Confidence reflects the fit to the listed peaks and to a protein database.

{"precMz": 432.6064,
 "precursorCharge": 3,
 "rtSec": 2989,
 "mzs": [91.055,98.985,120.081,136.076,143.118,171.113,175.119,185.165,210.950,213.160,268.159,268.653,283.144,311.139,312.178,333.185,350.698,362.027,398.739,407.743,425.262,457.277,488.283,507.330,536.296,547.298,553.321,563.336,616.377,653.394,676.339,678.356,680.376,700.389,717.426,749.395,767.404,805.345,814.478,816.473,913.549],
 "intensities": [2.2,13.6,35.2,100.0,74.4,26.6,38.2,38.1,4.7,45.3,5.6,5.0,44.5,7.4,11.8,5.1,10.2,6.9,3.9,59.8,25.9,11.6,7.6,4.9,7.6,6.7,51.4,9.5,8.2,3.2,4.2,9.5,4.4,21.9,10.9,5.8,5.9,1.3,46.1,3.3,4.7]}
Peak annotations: 175.119: y1 +R, 488.283: y4 +ELA, 616.377: y5 +K, 717.426: y6 +T, 814.478: y7 +P, 407.743: y7^2, 913.549: y8 +V, 457.277: y8^2, 171.113: b2 +GL, 398.739: y7-18^2, 143.118: a2, 185.165: int. LV-28, 213.160: int. LV
Top candidate: GLVLVPTKELAR (very strong)
PTMs: none | Theoretical neutral mass: 1294.7973 Da | Error: +0.1 ppm | Intensity explained: 47% | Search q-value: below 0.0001 | Species: Mus musculus | Measured neutral mass: 1294.797 Da | Order not fixed by the main ion series: G1-L2, V3-L4, E9-A11

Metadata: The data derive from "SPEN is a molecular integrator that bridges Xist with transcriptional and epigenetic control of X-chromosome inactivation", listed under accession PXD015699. Sample species: Mus musculus. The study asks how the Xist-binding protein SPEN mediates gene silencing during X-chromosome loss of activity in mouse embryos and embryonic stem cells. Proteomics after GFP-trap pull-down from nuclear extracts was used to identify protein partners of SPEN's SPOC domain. enzyme=trypsin. Mass spectrometer: Q Exactive HF-X. Fragmentation method: HCD.